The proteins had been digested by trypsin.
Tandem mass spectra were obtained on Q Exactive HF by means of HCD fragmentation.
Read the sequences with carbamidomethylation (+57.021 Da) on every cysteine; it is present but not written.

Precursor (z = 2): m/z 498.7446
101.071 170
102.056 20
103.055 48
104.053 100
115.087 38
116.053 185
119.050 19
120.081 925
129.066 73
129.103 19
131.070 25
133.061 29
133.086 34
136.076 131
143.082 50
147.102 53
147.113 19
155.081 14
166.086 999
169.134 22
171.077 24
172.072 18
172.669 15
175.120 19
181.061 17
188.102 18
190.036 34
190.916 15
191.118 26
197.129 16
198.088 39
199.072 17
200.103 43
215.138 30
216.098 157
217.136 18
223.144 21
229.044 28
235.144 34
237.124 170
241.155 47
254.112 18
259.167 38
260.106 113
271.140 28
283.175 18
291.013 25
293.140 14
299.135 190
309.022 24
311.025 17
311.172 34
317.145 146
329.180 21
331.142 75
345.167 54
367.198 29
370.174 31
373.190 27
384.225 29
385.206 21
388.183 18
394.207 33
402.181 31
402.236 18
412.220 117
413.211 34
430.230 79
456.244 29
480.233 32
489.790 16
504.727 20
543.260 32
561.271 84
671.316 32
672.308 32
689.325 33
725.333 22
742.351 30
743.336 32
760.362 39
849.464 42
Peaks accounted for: 166.09 y1, 237.12 y2, 216.10 b2, 317.15 b3, 430.23 b4, 561.27 b5, 689.33 b6, 760.36 b7, 198.09 b2-H2O, 199.07 b2-NH3, 299.14 b3-H2O, 412.22 b4-H2O, 543.26 b5-H2O, 671.32 b6-H2O, 672.31 b6-NH3, 742.35 b7-H2O, 743.34 b7-NH3, 188.10 a2, 402.24 a4, 115.09 internal-AA-CO, 143.08 internal-AA, 197.13 internal-TI-H2O, 200.10 internal-QA, 215.14 internal-TI, 260.11 internal-MQ, 271.14 internal-QAA, 311.17 internal-NTI-H2O, 329.18 internal-NTI, 331.14 internal-MQA, 373.19 internal-IMQ, 402.18 internal-MQAA, 101.07 Imm-Q, 104.05 Imm-M, 120.08 Imm-F
Putative peptide: TNTIMQAAF
Confidence: 99%
Mods: none | Calculated monoisotopic mass: 995.4746 Da | Backbone bonds with an ion: 7 of 8 | Peptide ends: one end was not made by the enzyme | Residues the ladder does not order: T1-N2